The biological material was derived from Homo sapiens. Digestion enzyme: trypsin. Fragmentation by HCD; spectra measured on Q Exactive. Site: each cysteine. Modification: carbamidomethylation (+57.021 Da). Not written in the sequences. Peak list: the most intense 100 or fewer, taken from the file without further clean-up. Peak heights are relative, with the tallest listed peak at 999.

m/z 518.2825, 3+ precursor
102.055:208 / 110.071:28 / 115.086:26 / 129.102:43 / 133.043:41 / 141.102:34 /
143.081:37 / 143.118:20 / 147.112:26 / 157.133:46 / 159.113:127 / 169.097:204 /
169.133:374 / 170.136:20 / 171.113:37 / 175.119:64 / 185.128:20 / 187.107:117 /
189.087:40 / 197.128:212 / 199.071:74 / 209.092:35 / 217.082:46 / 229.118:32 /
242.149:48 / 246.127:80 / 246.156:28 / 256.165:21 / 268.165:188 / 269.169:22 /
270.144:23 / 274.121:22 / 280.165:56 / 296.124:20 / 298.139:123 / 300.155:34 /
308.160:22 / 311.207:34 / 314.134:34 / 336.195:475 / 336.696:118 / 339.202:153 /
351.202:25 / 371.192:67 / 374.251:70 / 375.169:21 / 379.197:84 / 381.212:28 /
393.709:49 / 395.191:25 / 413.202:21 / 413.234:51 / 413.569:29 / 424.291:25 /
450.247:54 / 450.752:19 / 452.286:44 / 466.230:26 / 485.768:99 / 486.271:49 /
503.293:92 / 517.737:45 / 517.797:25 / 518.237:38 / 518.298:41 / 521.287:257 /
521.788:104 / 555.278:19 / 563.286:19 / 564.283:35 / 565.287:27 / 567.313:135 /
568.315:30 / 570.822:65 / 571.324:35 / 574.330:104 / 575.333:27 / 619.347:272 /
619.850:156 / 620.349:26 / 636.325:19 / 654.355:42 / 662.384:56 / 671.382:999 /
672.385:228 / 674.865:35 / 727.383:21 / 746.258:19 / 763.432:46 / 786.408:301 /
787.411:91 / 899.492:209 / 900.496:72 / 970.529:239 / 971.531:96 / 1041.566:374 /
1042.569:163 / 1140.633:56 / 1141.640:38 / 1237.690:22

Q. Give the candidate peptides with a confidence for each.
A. VSEPVAALDPAEKAR 0.99

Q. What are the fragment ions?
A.
- Imm-E, 102.055
- int. AA-CO, 115.086
- int. AA, 143.081
- int. VA-CO, 143.118
- int. AL-CO, 157.133
- a2, 159.113
- b2-H2O, 169.097
- int. PV-CO, 169.133
- int. PV-CO isotope, 170.136
- int. VA, 171.113
- y1, 175.119
- int. AL, 185.128
- b2, 187.107
- int. SE-CO, 189.087
- int. PV, 197.128
- int. SE-H2O, 199.071
- int. SE, 217.082
- int. LD, 229.118
- int. VAA, 242.149
- y2, 246.156
- int. AAL, 256.165
- int. PVA, 268.165
- int. PVA isotope, 269.169
- int. SEP-H2O, 296.124
- b3-H2O, 298.139
- int. ALD, 300.155
- int. SEP, 314.134
- y6++, 336.195
- y6++ isotope, 336.696
- int. PVAA, 339.202
- int. AALD, 371.192
- y3, 374.251
- y7++, 393.709
- b4-H2O, 395.191
- b4, 413.202
- y12+++, 413.234
- y12+++ isotope, 413.569
- y8++, 450.247
- y8++ isotope, 450.752
- int. PVAAL, 452.286
- y9++, 485.768
- y9++ isotope, 486.271
- y4, 503.293
- y10++, 521.287
- y10++ isotope, 521.788
- int. PVAALD, 567.313
- int. PVAALD isotope, 568.315
- y11++, 570.822
- y11++ isotope, 571.324
- y5, 574.330
- y5 isotope, 575.333
- y12++, 619.347
- y12++ isotope, 619.850
- y12++ 2nd isotope, 620.349
- y6, 671.382
- y6 isotope, 672.385
- y13-H2O++, 674.865
- y14++, 727.383
- y7, 786.408
- y7 isotope, 787.411
- y8, 899.492
- y8 isotope, 900.496
- y9, 970.529
- y9 isotope, 971.531
- y10, 1041.566
- y10 isotope, 1042.569
- y11, 1140.633
- y11 isotope, 1141.640
- y12, 1237.690